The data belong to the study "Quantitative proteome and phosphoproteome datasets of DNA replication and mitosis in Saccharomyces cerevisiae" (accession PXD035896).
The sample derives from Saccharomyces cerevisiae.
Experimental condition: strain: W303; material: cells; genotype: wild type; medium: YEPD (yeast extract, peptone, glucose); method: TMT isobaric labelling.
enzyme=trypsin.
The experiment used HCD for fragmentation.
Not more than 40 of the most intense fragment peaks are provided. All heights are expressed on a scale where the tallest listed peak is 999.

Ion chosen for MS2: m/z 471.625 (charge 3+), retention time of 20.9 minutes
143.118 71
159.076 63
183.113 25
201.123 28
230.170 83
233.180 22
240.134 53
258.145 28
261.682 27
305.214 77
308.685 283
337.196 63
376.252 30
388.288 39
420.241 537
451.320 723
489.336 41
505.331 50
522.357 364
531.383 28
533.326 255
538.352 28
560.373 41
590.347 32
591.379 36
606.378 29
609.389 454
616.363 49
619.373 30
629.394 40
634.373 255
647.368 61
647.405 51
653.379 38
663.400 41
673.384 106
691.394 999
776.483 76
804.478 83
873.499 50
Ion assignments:
y1 451.320
y2 522.357
y2++ 261.682
y3 609.389
b1 420.241
b2 533.326
b3 634.373
b4 691.394
b5 804.478
y3-H2O 591.379
b3-H2O 616.363
b4-H2O 673.384
b6-H2O 873.499
a2 505.331
a3 606.378
a4 663.400
a5 776.483
int. TG 159.076
int. LS-H2O 183.113
int. LS 201.123
int. GLS-H2O 240.134
int. GLS 258.145
tag ion 305.214
Candidate: (tmtpro)-DITGLSAK(tmtpro) (99%)
Mods: a TMTpro tag on the N-terminus and a TMTpro tag on K8
Theoretical neutral mass: 1411.8532 Da
Intensity explained: 82%
From protein: Small ribosomal subunit protein bS18m (RSM18, P40033)
Protein's organism: Saccharomyces cerevisiae
Precursor neutral mass: 1411.853 Da
Residues whose order the peaks leave open: none